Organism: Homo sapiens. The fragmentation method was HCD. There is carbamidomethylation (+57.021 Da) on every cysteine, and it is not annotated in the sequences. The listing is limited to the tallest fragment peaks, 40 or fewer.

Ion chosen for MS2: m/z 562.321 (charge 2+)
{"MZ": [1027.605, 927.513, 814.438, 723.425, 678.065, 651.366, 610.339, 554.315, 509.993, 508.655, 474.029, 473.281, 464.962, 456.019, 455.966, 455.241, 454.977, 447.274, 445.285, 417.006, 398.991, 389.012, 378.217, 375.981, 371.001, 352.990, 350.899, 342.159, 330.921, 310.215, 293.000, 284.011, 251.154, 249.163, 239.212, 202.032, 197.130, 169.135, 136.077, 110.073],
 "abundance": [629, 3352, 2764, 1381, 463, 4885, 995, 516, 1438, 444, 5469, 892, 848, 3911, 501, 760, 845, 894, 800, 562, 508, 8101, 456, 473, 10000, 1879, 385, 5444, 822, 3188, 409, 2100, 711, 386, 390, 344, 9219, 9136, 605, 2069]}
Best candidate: PVIYPVLHW
Reliability: very high
PTMs: none | Calculated mass: 1122.6226 Da | Share of listed intensity explained: 51% | Backbone bonds with an ion: 6 of 8 | Protein: Intraflagellar transport protein 81 homolog (IFT81, Q8WYA0) | Position in protein: 96-104 | Species: Homo sapiens | Neutral mass: 1122.627 Da
Assigned peaks:
110.073,imm. H
136.077,imm. Y
169.135,a2
197.130,b2
251.154,LH internal
310.215,b3
342.159,y2
445.285,a4
447.274,PVLH internal
455.241,y3
473.281,b4
554.315,y4
651.366,y5
814.438,y6
927.513,y7